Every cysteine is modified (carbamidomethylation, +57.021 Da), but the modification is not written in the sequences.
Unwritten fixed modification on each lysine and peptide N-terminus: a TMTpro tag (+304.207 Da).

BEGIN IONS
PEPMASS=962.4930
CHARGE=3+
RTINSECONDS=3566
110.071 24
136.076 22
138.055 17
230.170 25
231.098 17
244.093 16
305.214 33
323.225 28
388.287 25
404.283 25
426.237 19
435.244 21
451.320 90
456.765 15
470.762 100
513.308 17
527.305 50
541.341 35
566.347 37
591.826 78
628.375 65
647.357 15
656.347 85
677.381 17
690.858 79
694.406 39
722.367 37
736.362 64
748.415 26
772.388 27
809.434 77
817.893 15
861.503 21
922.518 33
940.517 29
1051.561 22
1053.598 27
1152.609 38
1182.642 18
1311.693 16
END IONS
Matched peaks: y1 +K (451.320), y2 +D (566.347), y3 +Q (694.406), y4 +D (809.434), y5 +I (922.518), y6 +E (1051.561), y7 +T (1152.609), b1 +V (404.283), b2 +H (541.341), b3 +S (628.375), b6 2+ +PSG (435.244), b7 +A (940.517), b7 2+ (470.762), b8 +L (1053.598), b8 2+ (527.305), b9 +E (1182.642), b9 2+ (591.826), b10 +E (1311.693), b10 2+ (656.347), b11 2+ +C (736.362), b12 2+ +Y (817.893), y3-NH3 (677.381), b6-H2O 2+ (426.237), internal-TE (231.098), internal-DQ (244.093), immonium H (110.071), immonium Y (136.076), cleaved tag (305.214)
Possible peptides: {"VHSPSGALEECYVTEIDQDK": "high"}
Molecular formula: C112[13C]14H199N27[15N]4O43S
Theoretical neutral mass: 2884.4410 Da
Share of listed intensity explained: 77%
Backbone bonds with an ion: 17 of 19
Source protein: Filamin-A (FLNA, P21333)
Precursor neutral mass: 2884.457 Da
Order not fixed by the main ion series: P4-G6

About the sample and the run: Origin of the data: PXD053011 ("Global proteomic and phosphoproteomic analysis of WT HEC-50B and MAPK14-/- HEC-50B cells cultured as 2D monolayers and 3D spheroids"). Source organism: Homo sapiens. Sample details: strain: HEC-50B; material: cells; time: 12 days culture; extract: phosphopeptides (Fe-NTA enrichment); mixed conditions: wild type and MAPK14 knockout, 2D monolayer and 3D spheroid; fraction: 1. Enzyme used for proteolysis: trypsin. The mass spectrometer used was Orbitrap Exploris 480, with HCD as the fragmentation method.